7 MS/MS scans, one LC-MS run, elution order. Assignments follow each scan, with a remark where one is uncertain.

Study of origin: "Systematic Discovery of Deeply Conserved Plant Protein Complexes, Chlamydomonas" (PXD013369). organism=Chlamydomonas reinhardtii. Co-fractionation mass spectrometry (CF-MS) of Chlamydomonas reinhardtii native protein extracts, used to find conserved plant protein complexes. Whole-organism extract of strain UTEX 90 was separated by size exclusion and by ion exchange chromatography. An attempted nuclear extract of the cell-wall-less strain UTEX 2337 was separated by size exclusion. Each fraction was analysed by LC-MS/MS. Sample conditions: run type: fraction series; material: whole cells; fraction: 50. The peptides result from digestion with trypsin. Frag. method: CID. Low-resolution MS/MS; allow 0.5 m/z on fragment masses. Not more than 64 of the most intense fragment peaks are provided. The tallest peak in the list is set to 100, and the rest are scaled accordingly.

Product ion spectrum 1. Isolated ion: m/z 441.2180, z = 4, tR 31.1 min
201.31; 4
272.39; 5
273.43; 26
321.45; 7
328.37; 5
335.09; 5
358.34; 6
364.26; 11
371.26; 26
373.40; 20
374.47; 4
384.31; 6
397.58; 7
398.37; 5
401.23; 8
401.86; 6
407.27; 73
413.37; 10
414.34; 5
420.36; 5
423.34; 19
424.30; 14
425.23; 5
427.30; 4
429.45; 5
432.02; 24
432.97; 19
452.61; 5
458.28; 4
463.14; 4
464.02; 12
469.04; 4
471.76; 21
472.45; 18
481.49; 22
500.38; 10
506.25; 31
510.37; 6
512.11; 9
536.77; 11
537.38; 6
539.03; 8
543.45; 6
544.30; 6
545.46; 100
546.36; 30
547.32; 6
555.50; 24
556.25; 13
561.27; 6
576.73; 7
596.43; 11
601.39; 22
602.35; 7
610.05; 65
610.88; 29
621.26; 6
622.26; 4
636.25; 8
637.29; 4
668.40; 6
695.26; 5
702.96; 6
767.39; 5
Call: PMEWQEGHSHVAVVR (confident)
Elemental formula: C77H116N24O22S; Explained intensity: 39%; Backbone bonds with an ion: 8 of 14; Observed mass: 1760.843 Da
Matched peaks:
* 373.40 = y3
* 374.47 = y3 iso1
* 384.31 = y7^2
* 407.27 = y11^3 or b10^3
* 464.02 = b12^3
* 472.45 = y9-18^2
* 481.49 = y9^2
* 512.11 = y13^3
* 543.45 = y5
* 544.30 = b4
* 545.46 = y10^2
* 610.05 = y11^2
* 702.96 = y12^2

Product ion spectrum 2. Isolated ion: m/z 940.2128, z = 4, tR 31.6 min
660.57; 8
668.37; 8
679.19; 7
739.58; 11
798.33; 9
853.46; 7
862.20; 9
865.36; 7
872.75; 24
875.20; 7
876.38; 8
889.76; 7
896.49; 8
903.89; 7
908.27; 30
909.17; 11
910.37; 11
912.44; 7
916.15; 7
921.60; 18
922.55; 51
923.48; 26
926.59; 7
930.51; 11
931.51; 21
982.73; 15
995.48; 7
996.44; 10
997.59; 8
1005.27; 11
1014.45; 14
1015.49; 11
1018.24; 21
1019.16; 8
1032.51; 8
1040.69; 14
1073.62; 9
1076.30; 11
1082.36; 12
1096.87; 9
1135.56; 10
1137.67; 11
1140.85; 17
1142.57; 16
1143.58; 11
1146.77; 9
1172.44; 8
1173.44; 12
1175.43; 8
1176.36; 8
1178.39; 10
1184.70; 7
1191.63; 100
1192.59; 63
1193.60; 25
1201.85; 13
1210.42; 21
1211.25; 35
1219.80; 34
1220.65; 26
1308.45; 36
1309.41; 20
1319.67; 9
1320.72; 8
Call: KPQDNGSASEKPVQQQAGSAAAESAKPTGAWGSGPSFK at M+1 (fairly confident)
Elemental formula: C160H250N48O57; Explained intensity: 51%; Backbone bonds with an ion: 14 of 37; Observed mass: 3756.822 Da (M+1 peak)
Matched peaks:
* 660.57 = y13^2
* 739.58 = y15^2
* 798.33 = b8
* 862.20 = b16^2
* 865.36 = y8
* 872.75 = y27^3
* 875.20 = y18^2
* 922.55 = b28^3
* 982.73 = y21^2
* 1005.27 = b20^2
* 1014.45 = b10
* 1015.49 = b10 iso1
* 1018.24 = y22^2
* 1040.69 = b21^2
* 1076.30 = b22^2
* 1082.36 = y23^2
* 1140.85 = b23^2
* 1142.57 = b11
* 1143.58 = b11 iso1
* 1191.63 = y12
* 1192.59 = y12 iso1
* 1219.80 = b25^2
* 1308.45 = y27^2
* 1319.67 = y13

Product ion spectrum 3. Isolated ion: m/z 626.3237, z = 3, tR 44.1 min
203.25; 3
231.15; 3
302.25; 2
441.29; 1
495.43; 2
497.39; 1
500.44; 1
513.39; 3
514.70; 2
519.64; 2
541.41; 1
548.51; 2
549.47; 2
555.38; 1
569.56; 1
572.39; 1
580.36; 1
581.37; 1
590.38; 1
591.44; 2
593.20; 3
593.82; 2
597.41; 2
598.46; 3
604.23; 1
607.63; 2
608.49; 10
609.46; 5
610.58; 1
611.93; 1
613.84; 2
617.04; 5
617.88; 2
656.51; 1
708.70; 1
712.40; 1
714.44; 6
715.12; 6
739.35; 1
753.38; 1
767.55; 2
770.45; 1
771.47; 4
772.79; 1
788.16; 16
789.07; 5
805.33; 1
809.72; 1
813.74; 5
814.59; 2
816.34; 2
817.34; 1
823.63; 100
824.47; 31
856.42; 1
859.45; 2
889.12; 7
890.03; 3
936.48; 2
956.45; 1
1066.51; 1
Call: VMAFGNVELVPEKGEEK at M+1 (confident)
Elemental formula: C83H134N20O27S; Explained intensity: 51%; Backbone bonds with an ion: 6 of 16; Observed mass: 1875.949 Da (M+1 peak)
Matched peaks:
* 231.15 = b2
* 514.70 = y9^2
* 549.47 = y15^3
* 593.20 = y16^3
* 714.44 = y13^2
* 788.16 = y14^2
* 816.34 = y7
* 817.34 = y7 iso1
* 823.63 = y15^2
* 889.12 = y16^2

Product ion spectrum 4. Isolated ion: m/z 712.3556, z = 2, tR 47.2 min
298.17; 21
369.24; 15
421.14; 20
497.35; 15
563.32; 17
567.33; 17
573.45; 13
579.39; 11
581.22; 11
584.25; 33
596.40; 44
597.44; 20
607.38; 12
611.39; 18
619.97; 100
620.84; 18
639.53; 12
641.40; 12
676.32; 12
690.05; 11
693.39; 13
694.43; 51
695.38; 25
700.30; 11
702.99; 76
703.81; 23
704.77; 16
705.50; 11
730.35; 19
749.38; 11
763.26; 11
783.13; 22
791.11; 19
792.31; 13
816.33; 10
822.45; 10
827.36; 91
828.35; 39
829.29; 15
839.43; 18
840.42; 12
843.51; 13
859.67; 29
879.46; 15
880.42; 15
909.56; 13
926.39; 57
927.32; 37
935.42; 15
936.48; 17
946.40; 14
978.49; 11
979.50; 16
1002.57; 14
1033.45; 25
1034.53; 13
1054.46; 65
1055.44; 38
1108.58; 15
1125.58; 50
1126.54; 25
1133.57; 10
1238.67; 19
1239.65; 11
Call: AILAQVNEYMDR at M+1 (confident)
Elemental formula: C61H99N17O20S; Explained intensity: 60%; Backbone bonds with an ion: 9 of 11; Observed mass: 1422.697 Da (M+1 peak)
Matched peaks:
* 298.17 = b3
* 369.24 = b4
* 421.14 = y3
* 497.35 = b5
* 563.32 = y9^2
* 579.39 = b6-17
* 584.25 = y4
* 596.40 = b6
* 597.44 = b6 iso1
* 619.97 = y10^2
* 676.32 = y11^2
* 693.39 = b7-17
* 702.99 = parent-18^2
* 822.45 = b8-17
* 827.36 = y6
* 828.35 = y6 iso1
* 839.43 = b8
* 840.42 = b8 iso1
* 926.39 = y7
* 927.32 = y7 iso1
* 1002.57 = b9
* 1054.46 = y8
* 1055.44 = y8 iso1
* 1125.58 = y9
* 1126.54 = y9 iso1
* 1133.57 = b10
* 1238.67 = y10
* 1239.65 = y10 iso1

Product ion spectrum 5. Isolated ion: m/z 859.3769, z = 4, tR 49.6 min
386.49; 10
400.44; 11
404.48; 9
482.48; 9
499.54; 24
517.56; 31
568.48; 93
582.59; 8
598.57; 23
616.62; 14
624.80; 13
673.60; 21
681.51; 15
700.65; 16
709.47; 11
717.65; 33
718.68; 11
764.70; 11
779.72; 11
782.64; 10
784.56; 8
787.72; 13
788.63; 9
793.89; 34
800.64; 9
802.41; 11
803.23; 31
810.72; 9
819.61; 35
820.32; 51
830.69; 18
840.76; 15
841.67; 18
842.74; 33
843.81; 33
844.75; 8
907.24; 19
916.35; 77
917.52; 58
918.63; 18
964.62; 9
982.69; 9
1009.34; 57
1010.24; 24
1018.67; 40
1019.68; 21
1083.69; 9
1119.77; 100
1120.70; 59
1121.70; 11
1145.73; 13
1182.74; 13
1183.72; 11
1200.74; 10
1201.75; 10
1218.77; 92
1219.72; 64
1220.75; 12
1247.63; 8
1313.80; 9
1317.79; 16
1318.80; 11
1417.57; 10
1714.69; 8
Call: KPEDWDDEEDGTWEPPM[Oxidation]IPNPEYKGEWK at M+1 (doubtful); or KPEDWDDEEDGTWEPPM[Oxidation]IPN[Deamidated]PEYKGEWK (doubtful)
The 1 Da shift has two readings: isotope or deamidation.
Observed mass: 3433.478 Da (M+1 peak)
Matched peaks, taking the likeliest candidate:
* 386.49 = b6^2
* 709.47 = b12^2
* 802.41 = b13^2
* 803.23 = y13^2
* 916.35 = y15^2
* 1009.34 = y16^2
* 1145.73 = y19^2
* 1247.63 = y10
* 1417.57 = b12
* 1714.69 = b14-18

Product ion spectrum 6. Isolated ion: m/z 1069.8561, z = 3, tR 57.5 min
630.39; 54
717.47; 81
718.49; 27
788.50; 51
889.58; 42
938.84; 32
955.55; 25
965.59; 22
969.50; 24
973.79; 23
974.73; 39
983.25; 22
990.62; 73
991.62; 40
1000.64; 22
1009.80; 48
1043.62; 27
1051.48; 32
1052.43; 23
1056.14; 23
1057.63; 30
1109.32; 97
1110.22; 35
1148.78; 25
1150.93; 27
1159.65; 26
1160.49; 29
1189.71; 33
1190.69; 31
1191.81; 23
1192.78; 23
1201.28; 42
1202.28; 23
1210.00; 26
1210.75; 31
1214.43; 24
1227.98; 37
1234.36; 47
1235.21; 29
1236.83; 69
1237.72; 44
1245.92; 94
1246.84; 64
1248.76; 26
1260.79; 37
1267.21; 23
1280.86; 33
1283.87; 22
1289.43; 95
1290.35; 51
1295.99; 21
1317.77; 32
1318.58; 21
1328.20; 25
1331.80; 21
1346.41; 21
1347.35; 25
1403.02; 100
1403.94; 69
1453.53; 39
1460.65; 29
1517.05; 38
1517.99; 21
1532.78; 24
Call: NAGWGVEAAIDHFYSSGLAAQATTASGGLDLR at M+1 (fairly confident)
Elemental formula: C140H212N40O47; Explained intensity: 50%; Backbone bonds with an ion: 14 of 31; Observed mass: 3206.546 Da (M+1 peak)
Matched peaks:
* 630.39 = y6
* 717.47 = y7
* 718.49 = y7 iso1
* 788.50 = y8
* 889.58 = y9
* 938.84 = b18^2
* 969.50 = b10
* 990.62 = y10
* 991.62 = y10 iso1
* 1000.64 = b20-18^2
* 1009.80 = b20^2
* 1043.62 = y11-18
* 1109.32 = b22^2
* 1159.65 = b23^2
* 1189.71 = y12
* 1190.69 = y12 iso1
* 1210.00 = b24^2
* 1245.92 = b25^2
* 1260.79 = y13
* 1289.43 = b26^2
* 1317.77 = b27^2
* 1331.80 = y14
* 1346.41 = b28^2
* 1403.02 = b29^2
* 1460.65 = b30^2
* 1517.05 = b31^2

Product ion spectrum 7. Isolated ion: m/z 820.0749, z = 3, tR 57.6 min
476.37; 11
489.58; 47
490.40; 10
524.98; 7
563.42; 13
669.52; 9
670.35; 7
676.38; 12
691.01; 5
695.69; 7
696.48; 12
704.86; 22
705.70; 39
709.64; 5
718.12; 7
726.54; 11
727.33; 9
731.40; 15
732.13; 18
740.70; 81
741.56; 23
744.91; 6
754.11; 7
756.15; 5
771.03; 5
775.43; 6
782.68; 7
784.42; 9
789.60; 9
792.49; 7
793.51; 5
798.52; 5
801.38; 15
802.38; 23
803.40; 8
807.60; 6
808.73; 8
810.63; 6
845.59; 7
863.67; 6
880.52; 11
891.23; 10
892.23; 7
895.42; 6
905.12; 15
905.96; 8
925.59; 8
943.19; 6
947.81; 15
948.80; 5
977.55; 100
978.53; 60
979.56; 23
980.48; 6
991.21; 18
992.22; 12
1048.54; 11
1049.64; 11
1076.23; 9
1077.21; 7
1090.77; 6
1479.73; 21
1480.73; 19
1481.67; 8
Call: SAAEGLLHGWEADAAPGFLSGLMR at M+2 (fairly confident)
Elemental formula: C109H166N30O33S; Explained intensity: 57%; Backbone bonds with an ion: 9 of 23; Observed mass: 2457.203 Da (M+2 peak)
Matched peaks:
* 476.37 = y4
* 489.58 = y9^2
* 524.98 = y10^2
* 563.42 = y5
* 669.52 = b13^2
* 676.38 = y6
* 704.86 = b14^2
* 718.12 = y14^2
* 731.40 = b15-18^2
* 740.70 = b15^2
* 802.38 = y15-17^2 or y15-18^2
* 880.52 = y8
* 891.23 = b18^2
* 947.81 = b19^2
* 977.55 = y9
* 978.53 = y9 iso1
* 991.21 = b20^2
* 1048.54 = y10
* 1076.23 = b22^2
* 1479.73 = b15
* 1480.73 = b15 iso1